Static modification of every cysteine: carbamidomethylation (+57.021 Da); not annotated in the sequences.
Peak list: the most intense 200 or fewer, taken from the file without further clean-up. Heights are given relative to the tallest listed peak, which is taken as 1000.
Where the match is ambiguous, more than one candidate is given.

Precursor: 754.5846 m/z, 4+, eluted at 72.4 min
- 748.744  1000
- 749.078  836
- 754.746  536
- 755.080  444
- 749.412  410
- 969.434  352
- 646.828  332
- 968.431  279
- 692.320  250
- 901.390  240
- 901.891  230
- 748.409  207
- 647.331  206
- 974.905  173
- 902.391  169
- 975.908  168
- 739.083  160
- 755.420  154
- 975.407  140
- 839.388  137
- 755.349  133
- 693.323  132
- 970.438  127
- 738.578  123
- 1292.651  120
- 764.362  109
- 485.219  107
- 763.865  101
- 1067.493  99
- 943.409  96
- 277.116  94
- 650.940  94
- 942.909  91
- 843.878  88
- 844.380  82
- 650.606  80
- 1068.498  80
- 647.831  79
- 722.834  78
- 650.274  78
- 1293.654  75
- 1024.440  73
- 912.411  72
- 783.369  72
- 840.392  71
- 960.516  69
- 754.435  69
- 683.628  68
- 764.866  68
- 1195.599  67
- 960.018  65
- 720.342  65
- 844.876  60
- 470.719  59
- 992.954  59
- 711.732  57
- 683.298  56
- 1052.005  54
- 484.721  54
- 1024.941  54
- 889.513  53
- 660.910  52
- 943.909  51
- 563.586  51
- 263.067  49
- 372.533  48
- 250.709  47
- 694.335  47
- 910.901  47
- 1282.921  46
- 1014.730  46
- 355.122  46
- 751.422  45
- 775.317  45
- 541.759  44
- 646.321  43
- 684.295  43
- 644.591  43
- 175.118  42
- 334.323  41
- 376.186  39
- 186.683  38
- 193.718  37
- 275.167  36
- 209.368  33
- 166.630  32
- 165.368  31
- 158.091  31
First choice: DGKDYIFEVM(ox)DCSM(ox)PLIGEHQVEDR 99%
PTMs: oxidation on M10 and oxidation on M14; Calculated monoisotopic mass: 3014.3096 Da; Precursor mass error: -0.1 ppm; Explained intensity: 51%; Cleavages seen: 15 of 24; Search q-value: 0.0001; Species: Homo sapiens; Stretches of unproven order: D1-I6, H20-D24
Fragment annotation:
175.118 y1 +R
783.369 y6
912.411 y7 +E
969.434 y8 +G
485.219 y8++
541.759 y9++ +I
1195.599 y10 +L
1292.651 y11 +P
646.828 y11++
720.342 y12++ +M(ox)
763.865 y13++ +S
843.878 y14++ +C
901.390 y15++ +D
974.905 y16++ +M(ox)
650.274 y16+++
1024.440 y17++ +V
683.298 y17+++
692.320 b6
839.388 b7 +F
968.431 b8 +E
484.721 b8++
1067.493 b9 +V
158.091 y1-NH3
942.909 y16-CH4SO++
738.578 p-CH4SO++++
263.067 int(M(ox)D)
277.116 int(FE)
376.186 int(FEV)
647.331 y11++ isotope
647.831 y11++ 2nd isotope
650.606 y16+++ isotope
650.940 y16+++ 2nd isotope
683.628 y17+++ isotope
693.323 b6 isotope
764.362 y13++ isotope
764.866 y13++ 2nd isotope
840.392 b7 isotope
844.380 y14++ isotope
844.876 y14++ 2nd isotope
901.891 y15++ isotope
902.391 y15++ 2nd isotope
943.409 y16-CH4SO++ isotope
943.909 y16-CH4SO++ 2nd isotope
970.438 y8 isotope
975.407 y16++ isotope
975.908 y16++ 2nd isotope
1024.941 y17++ isotope
1068.498 b9 isotope
1293.654 y11 isotope

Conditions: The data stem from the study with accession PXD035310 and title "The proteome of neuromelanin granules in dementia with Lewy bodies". The specimen is from Homo sapiens. enzyme=trypsin. The instrument in this experiment was Orbitrap Fusion Lumos; ions were fragmented by HCD.